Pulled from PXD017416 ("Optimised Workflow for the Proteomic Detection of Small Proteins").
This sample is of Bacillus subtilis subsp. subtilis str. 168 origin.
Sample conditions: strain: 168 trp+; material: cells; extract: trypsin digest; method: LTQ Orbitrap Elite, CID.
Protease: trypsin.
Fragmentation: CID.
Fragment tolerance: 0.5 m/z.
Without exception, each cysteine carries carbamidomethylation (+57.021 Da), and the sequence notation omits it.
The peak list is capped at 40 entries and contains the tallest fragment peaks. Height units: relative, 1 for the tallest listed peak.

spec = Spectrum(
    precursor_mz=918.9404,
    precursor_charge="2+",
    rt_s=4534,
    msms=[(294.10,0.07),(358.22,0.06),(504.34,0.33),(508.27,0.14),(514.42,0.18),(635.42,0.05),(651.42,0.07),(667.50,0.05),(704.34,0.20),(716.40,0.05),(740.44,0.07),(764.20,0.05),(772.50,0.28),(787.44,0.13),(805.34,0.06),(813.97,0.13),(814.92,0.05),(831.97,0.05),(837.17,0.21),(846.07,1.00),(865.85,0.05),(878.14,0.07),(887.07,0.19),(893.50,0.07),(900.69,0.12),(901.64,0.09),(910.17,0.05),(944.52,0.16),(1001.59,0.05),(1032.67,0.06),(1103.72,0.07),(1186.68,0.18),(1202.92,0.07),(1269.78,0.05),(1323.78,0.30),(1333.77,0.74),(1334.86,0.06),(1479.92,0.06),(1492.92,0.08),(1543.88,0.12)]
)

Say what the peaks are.
294.10,y2
504.34,y4
893.50,y8
1323.78,y12
1479.92,y13
740.44,y13++
358.22,b5
514.42,b6
944.52,b10
1001.59,b11
1186.68,b13
1333.77,b14
667.50,b14++
1543.88,b16
772.50,b16++
846.07,b17++
837.17,b17-H2O++
787.44,a9
910.17,parent-H2O++
1334.86,b14 iso1

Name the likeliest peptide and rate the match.
SGGGVRPGFEGGQM[Oxidation]PLFQ (very strong)

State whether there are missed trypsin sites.
No site was missed.

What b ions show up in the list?
b5, b6, b10, b11, b13, b14, b16 and b17.

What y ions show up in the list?
y2, y4, y8, y12 and y13.